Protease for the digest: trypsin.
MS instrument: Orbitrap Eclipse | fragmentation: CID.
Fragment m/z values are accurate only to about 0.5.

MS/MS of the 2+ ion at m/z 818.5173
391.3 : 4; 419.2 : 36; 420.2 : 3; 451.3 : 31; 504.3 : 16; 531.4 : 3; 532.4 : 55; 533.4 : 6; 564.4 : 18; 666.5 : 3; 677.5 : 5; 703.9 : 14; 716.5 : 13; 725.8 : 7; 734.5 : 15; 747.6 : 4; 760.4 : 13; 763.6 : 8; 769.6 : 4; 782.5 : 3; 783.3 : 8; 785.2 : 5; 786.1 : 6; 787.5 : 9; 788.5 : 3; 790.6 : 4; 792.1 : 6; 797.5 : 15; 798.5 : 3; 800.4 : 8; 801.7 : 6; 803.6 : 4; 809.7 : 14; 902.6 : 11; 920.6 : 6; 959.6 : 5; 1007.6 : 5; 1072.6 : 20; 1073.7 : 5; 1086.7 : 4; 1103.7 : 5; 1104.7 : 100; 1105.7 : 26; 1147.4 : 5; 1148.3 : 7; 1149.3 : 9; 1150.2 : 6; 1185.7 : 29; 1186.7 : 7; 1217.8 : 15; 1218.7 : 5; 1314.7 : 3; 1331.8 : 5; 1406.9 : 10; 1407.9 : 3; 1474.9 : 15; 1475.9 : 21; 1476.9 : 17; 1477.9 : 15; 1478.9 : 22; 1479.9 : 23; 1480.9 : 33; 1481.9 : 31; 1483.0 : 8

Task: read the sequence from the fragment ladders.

For precursor m/z 818.5173 and charge 2+: neutral mass 1635.020 Da.

Take water plus a proton (19.018) as the start and read the y series from the C-terminus:
y1 451.3: +432.3 = K(+304.21)
y2 564.4: +113.1 = L/I
y3 677.5: +113.1 = L/I
y4 734.5: +57.0 = G
y 920.6: +186.1 = a gap that could be W, or A + D, or E + G, or S + V
y 1007.6: +87.0 = S
y 1104.7: +97.1 = P
y 1217.8: +113.1 = L/I
MH+ exceeds the last y ion by 418.2, corresponding to N with the terminal +304.21

The b series is read from the N-terminus and starts from a proton (1.007):
b1 419.2: +418.2 = N with the terminal +304.21
b2 532.4: +113.2 = L/I
b 902.6: +370.2 = residues not identified by this step
b 959.6: +57.0 = G
b 1072.6: +113.0 = L/I
b 1185.7: +113.1 = L/I
Remainder from the last b ion to MH+ minus water: 432.3 = K(+304.21)

Combined: [TMTpro]-NLPS(186.1 Da)GLLK[TMTpro]. These steps give only the mass of each gap. L is written for L/I.

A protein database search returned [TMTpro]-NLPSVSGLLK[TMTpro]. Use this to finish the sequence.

- VS: calculated 186.100, observed 186.1
Its calculated mass is 1635.022 Da, and the precursor gives 1635.020.

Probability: 99%
Peak labels: y1 (451.3); y2 (564.4); y3 (677.5); y4 (734.5); y6 (920.6); y7 (1007.6); y8 (1104.7); y9 (1217.8); b1 (419.2); b2 (532.4); b6 (902.6); b7 (959.6); b8 (1072.6); b9 (1185.7); y5-H2O (803.6); y8-H2O (1086.7); b5-H2O (797.5); a1 (391.3); a2 (504.3); a5 (787.5); b4 or y4-H2O (716.5); precursor-H2O++ (809.7); b1 isotope (420.2); b2 isotope (533.4); b8 isotope (1073.7); y8 isotope (1105.7); b9 isotope (1186.7); y9 isotope (1218.7)